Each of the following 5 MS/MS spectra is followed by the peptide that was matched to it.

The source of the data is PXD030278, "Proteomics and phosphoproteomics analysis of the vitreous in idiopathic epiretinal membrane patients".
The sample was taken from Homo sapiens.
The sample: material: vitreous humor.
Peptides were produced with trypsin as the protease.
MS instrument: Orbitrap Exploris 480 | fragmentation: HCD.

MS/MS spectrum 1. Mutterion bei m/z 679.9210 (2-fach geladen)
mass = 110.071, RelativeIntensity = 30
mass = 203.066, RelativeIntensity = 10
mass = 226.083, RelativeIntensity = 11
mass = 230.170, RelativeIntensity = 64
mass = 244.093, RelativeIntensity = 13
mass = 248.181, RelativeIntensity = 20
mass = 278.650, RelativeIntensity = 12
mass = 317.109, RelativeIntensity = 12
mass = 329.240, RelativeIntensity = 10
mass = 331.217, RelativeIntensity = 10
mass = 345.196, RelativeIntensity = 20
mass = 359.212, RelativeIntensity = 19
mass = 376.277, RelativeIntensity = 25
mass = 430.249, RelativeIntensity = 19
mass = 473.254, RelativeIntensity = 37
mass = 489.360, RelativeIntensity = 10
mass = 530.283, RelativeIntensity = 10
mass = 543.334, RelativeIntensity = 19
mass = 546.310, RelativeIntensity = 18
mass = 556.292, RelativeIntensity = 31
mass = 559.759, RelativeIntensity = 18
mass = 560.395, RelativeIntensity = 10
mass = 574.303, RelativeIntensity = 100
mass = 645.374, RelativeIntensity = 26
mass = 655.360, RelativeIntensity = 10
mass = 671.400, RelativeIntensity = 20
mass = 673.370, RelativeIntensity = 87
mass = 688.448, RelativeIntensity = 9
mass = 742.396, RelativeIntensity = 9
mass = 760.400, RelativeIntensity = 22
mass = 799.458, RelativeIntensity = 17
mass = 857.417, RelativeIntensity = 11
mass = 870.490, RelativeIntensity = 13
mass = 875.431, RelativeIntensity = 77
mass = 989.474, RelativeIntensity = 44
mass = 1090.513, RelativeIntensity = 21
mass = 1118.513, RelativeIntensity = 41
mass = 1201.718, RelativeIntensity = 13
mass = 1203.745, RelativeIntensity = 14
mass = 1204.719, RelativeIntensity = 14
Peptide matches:
- (+229.16)-EAIQQAIK(+229.16) 99%
Theoretical neutral mass: 1357.8335 Da; Mass error: -4.4 ppm; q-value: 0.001; Observed mass: 1357.827 Da; Specificity: one end was not made by the enzyme
What each peak is:
mass = 110.071, RelativeIntensity = 30, annotation = none
mass = 203.066, RelativeIntensity = 10, annotation = none
mass = 226.083, RelativeIntensity = 11, annotation = none
mass = 230.170, RelativeIntensity = 64, annotation = whole tag
mass = 244.093, RelativeIntensity = 13, annotation = none
mass = 248.181, RelativeIntensity = 20, annotation = none
mass = 278.650, RelativeIntensity = 12, annotation = none
mass = 317.109, RelativeIntensity = 12, annotation = none
mass = 329.240, RelativeIntensity = 10, annotation = none
mass = 331.217, RelativeIntensity = 10, annotation = a1
mass = 345.196, RelativeIntensity = 20, annotation = none
mass = 359.212, RelativeIntensity = 19, annotation = b1
mass = 376.277, RelativeIntensity = 25, annotation = y1
mass = 430.249, RelativeIntensity = 19, annotation = b2
mass = 473.254, RelativeIntensity = 37, annotation = none
mass = 489.360, RelativeIntensity = 10, annotation = y2
mass = 530.283, RelativeIntensity = 10, annotation = none
mass = 543.334, RelativeIntensity = 19, annotation = b3
mass = 546.310, RelativeIntensity = 18, annotation = none
mass = 556.292, RelativeIntensity = 31, annotation = none
mass = 559.759, RelativeIntensity = 18, annotation = none
mass = 560.395, RelativeIntensity = 10, annotation = y3
mass = 574.303, RelativeIntensity = 100, annotation = none
mass = 645.374, RelativeIntensity = 26, annotation = none
mass = 655.360, RelativeIntensity = 10, annotation = none
mass = 671.400, RelativeIntensity = 20, annotation = b4
mass = 673.370, RelativeIntensity = 87, annotation = none
mass = 688.448, RelativeIntensity = 9, annotation = y4
mass = 742.396, RelativeIntensity = 9, annotation = none
mass = 760.400, RelativeIntensity = 22, annotation = none
mass = 799.458, RelativeIntensity = 17, annotation = b5
mass = 857.417, RelativeIntensity = 11, annotation = none
mass = 870.490, RelativeIntensity = 13, annotation = b6
mass = 875.431, RelativeIntensity = 77, annotation = none
mass = 989.474, RelativeIntensity = 44, annotation = none
mass = 1090.513, RelativeIntensity = 21, annotation = none
mass = 1118.513, RelativeIntensity = 41, annotation = none
mass = 1201.718, RelativeIntensity = 13, annotation = none
mass = 1203.745, RelativeIntensity = 14, annotation = none
mass = 1204.719, RelativeIntensity = 14, annotation = none

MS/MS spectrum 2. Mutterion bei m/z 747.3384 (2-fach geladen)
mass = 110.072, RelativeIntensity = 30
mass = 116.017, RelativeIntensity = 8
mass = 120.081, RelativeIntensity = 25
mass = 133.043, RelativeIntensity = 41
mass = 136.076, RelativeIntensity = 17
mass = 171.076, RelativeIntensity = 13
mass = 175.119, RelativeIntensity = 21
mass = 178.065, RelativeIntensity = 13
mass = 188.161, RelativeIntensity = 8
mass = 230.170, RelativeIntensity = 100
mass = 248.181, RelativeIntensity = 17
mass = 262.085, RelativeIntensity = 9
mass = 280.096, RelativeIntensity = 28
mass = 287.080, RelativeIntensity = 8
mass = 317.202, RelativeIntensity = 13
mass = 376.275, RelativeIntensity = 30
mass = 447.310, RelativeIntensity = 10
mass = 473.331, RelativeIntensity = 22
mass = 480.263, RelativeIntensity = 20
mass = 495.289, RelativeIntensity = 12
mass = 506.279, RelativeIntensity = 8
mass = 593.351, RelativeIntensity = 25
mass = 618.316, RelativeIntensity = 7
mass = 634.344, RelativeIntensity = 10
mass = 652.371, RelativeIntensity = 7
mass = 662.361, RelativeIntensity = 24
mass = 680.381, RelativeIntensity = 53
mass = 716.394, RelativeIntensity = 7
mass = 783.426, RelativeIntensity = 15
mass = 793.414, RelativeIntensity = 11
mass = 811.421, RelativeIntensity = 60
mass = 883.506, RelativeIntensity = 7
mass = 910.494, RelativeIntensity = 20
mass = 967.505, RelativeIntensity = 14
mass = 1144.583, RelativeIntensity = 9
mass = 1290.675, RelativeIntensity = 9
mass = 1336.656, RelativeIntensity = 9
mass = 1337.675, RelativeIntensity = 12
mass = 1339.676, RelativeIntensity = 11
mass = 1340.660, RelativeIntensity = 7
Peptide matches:
- (+229.16)-SYLSMVGSC(+57.02)C(+57.02)T 99%
Theoretical neutral mass: 1492.6563 Da; Mass error: +4.0 ppm; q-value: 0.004; Observed mass: 1492.662 Da; Specificity: one end was not made by the enzyme
What each peak is:
mass = 110.072, RelativeIntensity = 30, annotation = none
mass = 116.017, RelativeIntensity = 8, annotation = none
mass = 120.081, RelativeIntensity = 25, annotation = none
mass = 133.043, RelativeIntensity = 41, annotation = imm C(cam)
mass = 136.076, RelativeIntensity = 17, annotation = imm Y
mass = 171.076, RelativeIntensity = 13, annotation = none
mass = 175.119, RelativeIntensity = 21, annotation = none
mass = 178.065, RelativeIntensity = 13, annotation = none
mass = 188.161, RelativeIntensity = 8, annotation = none
mass = 230.170, RelativeIntensity = 100, annotation = whole tag
mass = 248.181, RelativeIntensity = 17, annotation = none
mass = 262.085, RelativeIntensity = 9, annotation = y2-H2O
mass = 280.096, RelativeIntensity = 28, annotation = y2
mass = 287.080, RelativeIntensity = 8, annotation = none
mass = 317.202, RelativeIntensity = 13, annotation = b1
mass = 376.275, RelativeIntensity = 30, annotation = none
mass = 447.310, RelativeIntensity = 10, annotation = none
mass = 473.331, RelativeIntensity = 22, annotation = none
mass = 480.263, RelativeIntensity = 20, annotation = b2
mass = 495.289, RelativeIntensity = 12, annotation = none
mass = 506.279, RelativeIntensity = 8, annotation = none
mass = 593.351, RelativeIntensity = 25, annotation = b3
mass = 618.316, RelativeIntensity = 7, annotation = none
mass = 634.344, RelativeIntensity = 10, annotation = none
mass = 652.371, RelativeIntensity = 7, annotation = none
mass = 662.361, RelativeIntensity = 24, annotation = b4-H2O
mass = 680.381, RelativeIntensity = 53, annotation = b4
mass = 716.394, RelativeIntensity = 7, annotation = none
mass = 783.426, RelativeIntensity = 15, annotation = a5
mass = 793.414, RelativeIntensity = 11, annotation = b5-H2O
mass = 811.421, RelativeIntensity = 60, annotation = b5
mass = 883.506, RelativeIntensity = 7, annotation = none
mass = 910.494, RelativeIntensity = 20, annotation = b6
mass = 967.505, RelativeIntensity = 14, annotation = b7
mass = 1144.583, RelativeIntensity = 9, annotation = none
mass = 1290.675, RelativeIntensity = 9, annotation = none
mass = 1336.656, RelativeIntensity = 9, annotation = none
mass = 1337.675, RelativeIntensity = 12, annotation = none
mass = 1339.676, RelativeIntensity = 11, annotation = none
mass = 1340.660, RelativeIntensity = 7, annotation = none

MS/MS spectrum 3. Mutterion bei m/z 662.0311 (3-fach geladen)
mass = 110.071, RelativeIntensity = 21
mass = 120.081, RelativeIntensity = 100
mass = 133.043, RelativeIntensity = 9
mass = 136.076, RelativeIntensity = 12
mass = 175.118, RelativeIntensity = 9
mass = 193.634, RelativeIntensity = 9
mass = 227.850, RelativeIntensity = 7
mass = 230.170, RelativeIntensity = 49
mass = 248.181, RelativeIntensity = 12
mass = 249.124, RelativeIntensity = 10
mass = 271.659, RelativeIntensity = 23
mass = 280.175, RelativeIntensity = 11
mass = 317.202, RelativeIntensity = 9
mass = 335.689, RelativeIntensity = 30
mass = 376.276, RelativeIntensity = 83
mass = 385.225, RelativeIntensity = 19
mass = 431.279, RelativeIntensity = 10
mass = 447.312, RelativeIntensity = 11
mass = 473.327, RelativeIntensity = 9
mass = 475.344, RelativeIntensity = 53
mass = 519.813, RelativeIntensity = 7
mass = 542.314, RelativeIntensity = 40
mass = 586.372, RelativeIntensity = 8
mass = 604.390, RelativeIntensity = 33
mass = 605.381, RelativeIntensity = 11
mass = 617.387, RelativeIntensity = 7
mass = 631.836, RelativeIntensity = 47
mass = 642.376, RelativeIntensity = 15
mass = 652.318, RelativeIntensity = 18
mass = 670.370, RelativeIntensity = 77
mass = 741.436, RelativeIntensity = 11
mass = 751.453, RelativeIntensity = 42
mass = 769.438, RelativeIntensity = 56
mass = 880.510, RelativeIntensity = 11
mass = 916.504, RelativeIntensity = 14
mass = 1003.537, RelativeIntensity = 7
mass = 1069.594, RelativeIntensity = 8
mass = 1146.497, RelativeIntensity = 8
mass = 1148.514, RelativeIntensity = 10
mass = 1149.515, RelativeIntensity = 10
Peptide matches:
- (+229.16)-SPQQVFSTEFEVK(+229.16) 99%
Theoretical neutral mass: 1983.0719 Da; Mass error: -0.2 ppm; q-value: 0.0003; Observed mass: 1983.071 Da; Specificity: one end was not made by the enzyme
What each peak is:
mass = 110.071, RelativeIntensity = 21, annotation = none
mass = 120.081, RelativeIntensity = 100, annotation = imm F
mass = 133.043, RelativeIntensity = 9, annotation = none
mass = 136.076, RelativeIntensity = 12, annotation = none
mass = 175.118, RelativeIntensity = 9, annotation = none
mass = 193.634, RelativeIntensity = 9, annotation = none
mass = 227.850, RelativeIntensity = 7, annotation = none
mass = 230.170, RelativeIntensity = 49, annotation = whole tag
mass = 248.181, RelativeIntensity = 12, annotation = none
mass = 249.124, RelativeIntensity = 10, annotation = none
mass = 271.659, RelativeIntensity = 23, annotation = none
mass = 280.175, RelativeIntensity = 11, annotation = none
mass = 317.202, RelativeIntensity = 9, annotation = b1
mass = 335.689, RelativeIntensity = 30, annotation = none
mass = 376.276, RelativeIntensity = 83, annotation = y1
mass = 385.225, RelativeIntensity = 19, annotation = none
mass = 431.279, RelativeIntensity = 10, annotation = none
mass = 447.312, RelativeIntensity = 11, annotation = none
mass = 473.327, RelativeIntensity = 9, annotation = none
mass = 475.344, RelativeIntensity = 53, annotation = y2
mass = 519.813, RelativeIntensity = 7, annotation = none
mass = 542.314, RelativeIntensity = 40, annotation = b3
mass = 586.372, RelativeIntensity = 8, annotation = y3-H2O
mass = 604.390, RelativeIntensity = 33, annotation = y3
mass = 605.381, RelativeIntensity = 11, annotation = none
mass = 617.387, RelativeIntensity = 7, annotation = none
mass = 631.836, RelativeIntensity = 47, annotation = none
mass = 642.376, RelativeIntensity = 15, annotation = a4
mass = 652.318, RelativeIntensity = 18, annotation = none
mass = 670.370, RelativeIntensity = 77, annotation = b4
mass = 741.436, RelativeIntensity = 11, annotation = none
mass = 751.453, RelativeIntensity = 42, annotation = y4
mass = 769.438, RelativeIntensity = 56, annotation = b5
mass = 880.510, RelativeIntensity = 11, annotation = none
mass = 916.504, RelativeIntensity = 14, annotation = b6
mass = 1003.537, RelativeIntensity = 7, annotation = b7
mass = 1069.594, RelativeIntensity = 8, annotation = none
mass = 1146.497, RelativeIntensity = 8, annotation = none
mass = 1148.514, RelativeIntensity = 10, annotation = none
mass = 1149.515, RelativeIntensity = 10, annotation = none

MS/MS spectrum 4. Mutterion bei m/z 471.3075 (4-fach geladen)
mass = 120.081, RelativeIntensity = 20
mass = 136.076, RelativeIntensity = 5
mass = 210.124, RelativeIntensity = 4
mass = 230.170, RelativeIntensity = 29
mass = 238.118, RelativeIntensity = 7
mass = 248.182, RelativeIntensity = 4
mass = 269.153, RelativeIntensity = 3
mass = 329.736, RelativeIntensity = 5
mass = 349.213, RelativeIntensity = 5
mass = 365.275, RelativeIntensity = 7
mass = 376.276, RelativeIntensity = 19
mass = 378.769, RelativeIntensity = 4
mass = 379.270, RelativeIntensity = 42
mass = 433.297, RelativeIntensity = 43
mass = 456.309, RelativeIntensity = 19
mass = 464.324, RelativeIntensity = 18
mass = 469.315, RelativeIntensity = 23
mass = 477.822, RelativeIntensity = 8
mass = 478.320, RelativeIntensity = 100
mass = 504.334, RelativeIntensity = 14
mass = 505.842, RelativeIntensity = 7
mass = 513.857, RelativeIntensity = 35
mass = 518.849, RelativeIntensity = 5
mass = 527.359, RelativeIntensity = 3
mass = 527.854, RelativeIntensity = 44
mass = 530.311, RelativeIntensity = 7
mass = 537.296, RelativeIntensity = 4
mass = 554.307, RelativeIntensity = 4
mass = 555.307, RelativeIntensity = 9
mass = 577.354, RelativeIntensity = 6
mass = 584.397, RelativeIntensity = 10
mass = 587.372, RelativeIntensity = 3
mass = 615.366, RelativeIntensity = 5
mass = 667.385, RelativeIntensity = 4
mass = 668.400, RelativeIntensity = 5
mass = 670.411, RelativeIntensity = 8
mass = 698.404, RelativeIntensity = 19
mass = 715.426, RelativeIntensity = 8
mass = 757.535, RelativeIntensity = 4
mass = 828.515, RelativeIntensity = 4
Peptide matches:
- (+229.16)-AK(+229.16)VPTVLQT(-18.01)AGK(+229.16) 90%
Theoretical neutral mass: 1881.2020 Da; Mass error: -0.6 ppm; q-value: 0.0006; Observed mass: 1881.201 Da
What each peak is:
mass = 120.081, RelativeIntensity = 20, annotation = none
mass = 136.076, RelativeIntensity = 5, annotation = none
mass = 210.124, RelativeIntensity = 4, annotation = none
mass = 230.170, RelativeIntensity = 29, annotation = whole tag
mass = 238.118, RelativeIntensity = 7, annotation = none
mass = 248.182, RelativeIntensity = 4, annotation = none
mass = 269.153, RelativeIntensity = 3, annotation = none
mass = 329.736, RelativeIntensity = 5, annotation = b2^2
mass = 349.213, RelativeIntensity = 5, annotation = y5-H2O^2
mass = 365.275, RelativeIntensity = 7, annotation = none
mass = 376.276, RelativeIntensity = 19, annotation = y1
mass = 378.769, RelativeIntensity = 4, annotation = none
mass = 379.270, RelativeIntensity = 42, annotation = b3^2
mass = 433.297, RelativeIntensity = 43, annotation = y2
mass = 456.309, RelativeIntensity = 19, annotation = none
mass = 464.324, RelativeIntensity = 18, annotation = none
mass = 469.315, RelativeIntensity = 23, annotation = b5-H2O^2
mass = 477.822, RelativeIntensity = 8, annotation = none
mass = 478.320, RelativeIntensity = 100, annotation = b5^2
mass = 504.334, RelativeIntensity = 14, annotation = y3
mass = 505.842, RelativeIntensity = 7, annotation = none
mass = 513.857, RelativeIntensity = 35, annotation = none
mass = 518.849, RelativeIntensity = 5, annotation = b6-H2O^2
mass = 527.359, RelativeIntensity = 3, annotation = none
mass = 527.854, RelativeIntensity = 44, annotation = b6^2
mass = 530.311, RelativeIntensity = 7, annotation = none
mass = 537.296, RelativeIntensity = 4, annotation = none
mass = 554.307, RelativeIntensity = 4, annotation = none
mass = 555.307, RelativeIntensity = 9, annotation = none
mass = 577.354, RelativeIntensity = 6, annotation = none
mass = 584.397, RelativeIntensity = 10, annotation = b7^2
mass = 587.372, RelativeIntensity = 3, annotation = y4
mass = 615.366, RelativeIntensity = 5, annotation = none
mass = 667.385, RelativeIntensity = 4, annotation = none
mass = 668.400, RelativeIntensity = 5, annotation = none
mass = 670.411, RelativeIntensity = 8, annotation = none
mass = 698.404, RelativeIntensity = 19, annotation = y5-NH3
mass = 715.426, RelativeIntensity = 8, annotation = y5
mass = 757.535, RelativeIntensity = 4, annotation = b3
mass = 828.515, RelativeIntensity = 4, annotation = y6

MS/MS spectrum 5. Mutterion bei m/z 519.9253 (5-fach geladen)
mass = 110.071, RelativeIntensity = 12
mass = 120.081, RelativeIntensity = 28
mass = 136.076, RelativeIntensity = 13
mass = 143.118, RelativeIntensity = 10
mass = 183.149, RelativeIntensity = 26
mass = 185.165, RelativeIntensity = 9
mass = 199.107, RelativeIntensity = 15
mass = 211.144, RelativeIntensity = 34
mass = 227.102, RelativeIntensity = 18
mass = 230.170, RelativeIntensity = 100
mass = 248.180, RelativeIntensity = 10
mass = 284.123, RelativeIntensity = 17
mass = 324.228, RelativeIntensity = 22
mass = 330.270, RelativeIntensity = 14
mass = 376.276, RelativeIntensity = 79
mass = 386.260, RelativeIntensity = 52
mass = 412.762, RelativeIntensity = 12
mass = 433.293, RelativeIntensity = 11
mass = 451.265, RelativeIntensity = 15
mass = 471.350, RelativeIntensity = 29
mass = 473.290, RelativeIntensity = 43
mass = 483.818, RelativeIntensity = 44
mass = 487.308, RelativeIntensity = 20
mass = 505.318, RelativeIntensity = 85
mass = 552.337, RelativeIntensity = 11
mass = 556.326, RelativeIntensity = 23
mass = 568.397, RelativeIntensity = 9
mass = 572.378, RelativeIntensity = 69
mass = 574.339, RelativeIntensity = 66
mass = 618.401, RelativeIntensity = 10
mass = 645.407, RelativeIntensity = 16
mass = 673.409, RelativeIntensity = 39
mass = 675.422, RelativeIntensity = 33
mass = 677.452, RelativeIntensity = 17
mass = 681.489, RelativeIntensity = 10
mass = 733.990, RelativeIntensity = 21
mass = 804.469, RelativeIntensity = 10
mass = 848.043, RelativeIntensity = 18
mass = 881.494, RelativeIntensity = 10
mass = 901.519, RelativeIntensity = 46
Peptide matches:
- K(+229.16)DTVIK(+229.16)PLLVEPEGLEK(+229.16) 95%
Theoretical neutral mass: 2594.5867 Da; Mass error: +1.3 ppm; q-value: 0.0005; Observed mass: 2594.590 Da
What each peak is:
mass = 110.071, RelativeIntensity = 12, annotation = none
mass = 120.081, RelativeIntensity = 28, annotation = none
mass = 136.076, RelativeIntensity = 13, annotation = none
mass = 143.118, RelativeIntensity = 10, annotation = none
mass = 183.149, RelativeIntensity = 26, annotation = int PL-CO
mass = 185.165, RelativeIntensity = 9, annotation = none
mass = 199.107, RelativeIntensity = 15, annotation = int EP-CO
mass = 211.144, RelativeIntensity = 34, annotation = int PL
mass = 227.102, RelativeIntensity = 18, annotation = int EP
mass = 230.170, RelativeIntensity = 100, annotation = whole tag
mass = 248.180, RelativeIntensity = 10, annotation = none
mass = 284.123, RelativeIntensity = 17, annotation = int PEG
mass = 324.228, RelativeIntensity = 22, annotation = int PLL
mass = 330.270, RelativeIntensity = 14, annotation = a1
mass = 376.276, RelativeIntensity = 79, annotation = y1
mass = 386.260, RelativeIntensity = 52, annotation = none
mass = 412.762, RelativeIntensity = 12, annotation = none
mass = 433.293, RelativeIntensity = 11, annotation = none
mass = 451.265, RelativeIntensity = 15, annotation = y6^2
mass = 471.350, RelativeIntensity = 29, annotation = int IK(+229.16)
mass = 473.290, RelativeIntensity = 43, annotation = b2
mass = 483.818, RelativeIntensity = 44, annotation = none
mass = 487.308, RelativeIntensity = 20, annotation = y2-H2O
mass = 505.318, RelativeIntensity = 85, annotation = y2
mass = 552.337, RelativeIntensity = 11, annotation = int PLLVE
mass = 556.326, RelativeIntensity = 23, annotation = b3-H2O
mass = 568.397, RelativeIntensity = 9, annotation = none
mass = 572.378, RelativeIntensity = 69, annotation = b6^2
mass = 574.339, RelativeIntensity = 66, annotation = b3
mass = 618.401, RelativeIntensity = 10, annotation = y3
mass = 645.407, RelativeIntensity = 16, annotation = none
mass = 673.409, RelativeIntensity = 39, annotation = b4
mass = 675.422, RelativeIntensity = 33, annotation = y4
mass = 677.452, RelativeIntensity = 17, annotation = b8^2
mass = 681.489, RelativeIntensity = 10, annotation = int IK(+229.16)PL
mass = 733.990, RelativeIntensity = 21, annotation = b9^2
mass = 804.469, RelativeIntensity = 10, annotation = y5
mass = 848.043, RelativeIntensity = 18, annotation = b11^2
mass = 881.494, RelativeIntensity = 10, annotation = none
mass = 901.519, RelativeIntensity = 46, annotation = y6